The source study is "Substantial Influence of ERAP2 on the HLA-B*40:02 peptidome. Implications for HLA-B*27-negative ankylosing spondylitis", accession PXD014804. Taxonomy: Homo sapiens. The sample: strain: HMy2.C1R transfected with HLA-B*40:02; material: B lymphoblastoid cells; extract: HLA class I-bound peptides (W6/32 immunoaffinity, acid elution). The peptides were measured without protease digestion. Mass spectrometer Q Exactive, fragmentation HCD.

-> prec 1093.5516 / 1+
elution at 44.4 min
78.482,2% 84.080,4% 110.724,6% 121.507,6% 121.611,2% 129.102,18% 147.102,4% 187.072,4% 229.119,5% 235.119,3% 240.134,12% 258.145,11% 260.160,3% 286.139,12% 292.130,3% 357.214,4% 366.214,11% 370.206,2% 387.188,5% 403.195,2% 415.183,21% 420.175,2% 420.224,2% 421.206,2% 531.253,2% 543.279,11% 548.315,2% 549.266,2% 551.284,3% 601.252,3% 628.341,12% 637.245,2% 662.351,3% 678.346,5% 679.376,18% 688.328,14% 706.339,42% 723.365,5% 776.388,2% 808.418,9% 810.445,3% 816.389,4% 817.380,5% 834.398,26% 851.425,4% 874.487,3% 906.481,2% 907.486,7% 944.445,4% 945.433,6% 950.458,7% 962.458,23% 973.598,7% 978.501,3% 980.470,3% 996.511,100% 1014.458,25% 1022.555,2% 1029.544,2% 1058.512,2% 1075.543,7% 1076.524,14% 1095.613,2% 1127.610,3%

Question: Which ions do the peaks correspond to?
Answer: 706.339: b6 | 834.398: b7 | 962.458: b8 | 415.183: b4 | 679.376: y5 | 688.328: b6-H2O | 1076.524: prec-NH3 | 286.139: b3 | 543.279: b5 | 258.145: a3 | 808.418: y6 | 907.486: y7 | 1075.543: prec-H2O | 945.433: b8-NH3 | 678.346: a6 | 229.119: int(EV) | 817.380: b7-NH3 | 387.188: a4 | 357.214: int(VEK) | 84.080: imm(K-NH3) | 816.389: b7-H2O | 944.445: b8-H2O | 187.072: b2 | 292.130: int(YQ) | 260.160: y2 | 551.284: y4 | 662.351: y5-NH3 | 420.224: int(KYQ) | 421.206: int(EKY) | 370.206: y3-H2O | 549.266: int(EKYQ) | 403.195: int(EKY-H2O)

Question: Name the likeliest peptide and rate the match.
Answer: GEVEKYQQL - 99%

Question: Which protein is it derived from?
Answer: Prefoldin subunit 6 (PFDN6, O15212), residues 11 to 19.

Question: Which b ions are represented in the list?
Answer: b2, b3, b4, b5, b6, b7 and b8.

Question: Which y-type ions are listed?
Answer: y2, y4, y5, y6 and y7.

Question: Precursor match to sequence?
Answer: Calculated m/z: 1093.5524; error: -0.7 ppm.